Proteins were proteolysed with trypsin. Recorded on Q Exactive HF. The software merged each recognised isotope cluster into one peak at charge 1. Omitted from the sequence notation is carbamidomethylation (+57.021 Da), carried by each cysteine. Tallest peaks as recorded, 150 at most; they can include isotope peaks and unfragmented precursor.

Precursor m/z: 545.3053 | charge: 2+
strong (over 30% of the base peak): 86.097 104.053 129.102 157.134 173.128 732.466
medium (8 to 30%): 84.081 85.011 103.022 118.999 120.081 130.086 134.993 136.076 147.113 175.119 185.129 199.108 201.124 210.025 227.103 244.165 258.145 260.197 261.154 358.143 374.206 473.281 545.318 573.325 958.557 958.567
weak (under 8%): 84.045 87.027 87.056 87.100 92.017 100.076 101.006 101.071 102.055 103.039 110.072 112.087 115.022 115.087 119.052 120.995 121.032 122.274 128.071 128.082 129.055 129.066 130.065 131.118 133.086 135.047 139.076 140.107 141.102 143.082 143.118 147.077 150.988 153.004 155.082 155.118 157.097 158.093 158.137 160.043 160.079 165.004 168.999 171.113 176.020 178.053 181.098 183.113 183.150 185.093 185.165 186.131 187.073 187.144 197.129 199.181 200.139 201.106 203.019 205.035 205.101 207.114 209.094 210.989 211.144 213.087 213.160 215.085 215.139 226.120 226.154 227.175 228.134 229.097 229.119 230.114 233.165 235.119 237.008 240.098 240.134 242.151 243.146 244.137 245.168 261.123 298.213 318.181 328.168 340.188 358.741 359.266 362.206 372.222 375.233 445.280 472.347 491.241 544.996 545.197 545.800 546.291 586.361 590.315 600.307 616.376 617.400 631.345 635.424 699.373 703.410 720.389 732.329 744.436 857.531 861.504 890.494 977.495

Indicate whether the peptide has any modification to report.
Modifications to report: none.

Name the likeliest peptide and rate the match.
1) MPEPYLVIK - firm, 99%

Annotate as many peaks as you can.
immonium E-18 (84.045), immonium K-17 (84.081), immonium L/I (86.097), immonium L/I 13C (87.100), immonium E (102.055), immonium M (104.053), y1-18 (129.102), y1-17 (130.086), immonium Y (136.076), y1 (147.113), a2 (201.106), b2 (229.097), y2 (260.197), b3 (358.143), y3 (359.266), PYL internal (374.206), y4 (472.347), PYLVI internal (586.361), PEPYLV internal (699.373), y6 (732.466), y7 (861.504), y8 (958.557)